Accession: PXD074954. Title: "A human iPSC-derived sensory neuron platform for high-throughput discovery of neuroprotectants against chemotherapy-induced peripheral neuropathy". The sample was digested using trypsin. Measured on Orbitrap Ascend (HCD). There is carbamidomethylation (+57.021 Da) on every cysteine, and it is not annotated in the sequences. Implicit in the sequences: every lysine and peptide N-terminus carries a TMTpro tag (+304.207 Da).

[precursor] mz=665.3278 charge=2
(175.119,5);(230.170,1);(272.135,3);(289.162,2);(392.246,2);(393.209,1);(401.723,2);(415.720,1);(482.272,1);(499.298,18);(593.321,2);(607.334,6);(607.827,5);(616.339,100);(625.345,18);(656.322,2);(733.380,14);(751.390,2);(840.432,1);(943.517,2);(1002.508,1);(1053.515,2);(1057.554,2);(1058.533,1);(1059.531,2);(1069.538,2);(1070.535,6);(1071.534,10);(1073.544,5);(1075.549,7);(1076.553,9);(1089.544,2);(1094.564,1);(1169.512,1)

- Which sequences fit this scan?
  SSNAS(+79.97)PINR
Match probability: 99%

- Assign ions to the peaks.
  175.119 y1
272.135 y2-NH3
289.162 y2
392.246 b1
482.272 y4-NH3
499.298 y4
593.321 b3
616.339 parent-H3PO4 2+
656.322 parent-H2O 2+
733.380 b5-H3PO4
840.432 y8-H3PO4
943.517 b7-H3PO4
1057.554 b8-H3PO4

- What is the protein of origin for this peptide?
  SAFB-like transcription modulator (SLTM, Q9NWH9), residues 998 to 1006.

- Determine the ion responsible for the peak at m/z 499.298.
  You are looking at y4 at m/z 499.298, which corresponds to the last 4 residues (PINR), charge 1+.

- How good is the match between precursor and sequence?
  Calculation gives m/z 665.3278, hence an error of 0.0 ppm.

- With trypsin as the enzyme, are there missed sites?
  Zero missed sites.